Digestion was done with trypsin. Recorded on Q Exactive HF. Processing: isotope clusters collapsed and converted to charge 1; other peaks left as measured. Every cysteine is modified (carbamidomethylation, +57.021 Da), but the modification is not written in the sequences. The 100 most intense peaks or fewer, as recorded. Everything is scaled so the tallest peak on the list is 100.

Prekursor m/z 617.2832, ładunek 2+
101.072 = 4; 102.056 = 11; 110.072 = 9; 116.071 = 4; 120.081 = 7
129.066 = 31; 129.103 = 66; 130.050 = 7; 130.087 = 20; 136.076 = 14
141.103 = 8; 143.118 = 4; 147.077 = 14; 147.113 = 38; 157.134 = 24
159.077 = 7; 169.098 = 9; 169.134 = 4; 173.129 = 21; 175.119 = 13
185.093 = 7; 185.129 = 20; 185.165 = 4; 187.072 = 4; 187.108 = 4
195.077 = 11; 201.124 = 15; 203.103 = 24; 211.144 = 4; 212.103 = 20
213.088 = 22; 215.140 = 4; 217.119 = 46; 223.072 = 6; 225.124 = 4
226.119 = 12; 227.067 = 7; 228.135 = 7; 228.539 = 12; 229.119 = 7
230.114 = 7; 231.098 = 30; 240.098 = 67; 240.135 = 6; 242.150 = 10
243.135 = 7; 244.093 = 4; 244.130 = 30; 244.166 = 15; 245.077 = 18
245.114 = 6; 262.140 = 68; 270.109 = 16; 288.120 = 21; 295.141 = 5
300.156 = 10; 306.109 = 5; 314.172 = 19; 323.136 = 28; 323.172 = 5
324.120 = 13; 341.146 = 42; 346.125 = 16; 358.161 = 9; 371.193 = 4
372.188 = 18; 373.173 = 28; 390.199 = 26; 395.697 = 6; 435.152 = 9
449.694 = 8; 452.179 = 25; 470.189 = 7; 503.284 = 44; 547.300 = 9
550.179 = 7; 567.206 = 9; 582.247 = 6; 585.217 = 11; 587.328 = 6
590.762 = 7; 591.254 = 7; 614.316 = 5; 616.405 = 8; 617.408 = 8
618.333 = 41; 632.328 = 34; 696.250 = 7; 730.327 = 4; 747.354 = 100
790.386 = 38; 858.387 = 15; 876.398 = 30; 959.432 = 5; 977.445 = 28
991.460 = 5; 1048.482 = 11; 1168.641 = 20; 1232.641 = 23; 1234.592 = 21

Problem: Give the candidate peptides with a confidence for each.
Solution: QQTEDELQDK
ID confidence: 99%

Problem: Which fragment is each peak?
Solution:
- a1, 101.072
- immonium E, 102.056
- y1-H2O, 129.103
- y1-NH3, 130.087
- y1, 147.113
- b2-NH3, 240.098
- y2-H2O, 244.130
- y2-NH3, 245.114
- y2, 262.140
- b3-NH3, 341.146
- int TED, 346.125
- int DEL, 358.161
- int ELQ, 371.193
- y3-H2O, 372.188
- y3-NH3, 373.173
- y3, 390.199
- b4-NH3, 470.189
- y4, 503.284
- b5-NH3, 585.217
- y5-H2O, 614.316
- y5, 632.328
- y6-NH3, 730.327
- y6, 747.354
- y7-H2O, 858.387
- y7, 876.398
- y8-H2O, 959.432
- y8, 977.445

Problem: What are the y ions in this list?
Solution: y1, y2, y3, y4, y5, y6, y7 and y8.

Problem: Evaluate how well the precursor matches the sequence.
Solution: The calculated m/z equals 617.2833; accordingly, the error equals -0.2 ppm.

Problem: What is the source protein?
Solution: Beta-casein (CSN2, P02666, Bos taurus), residues 54 to 63.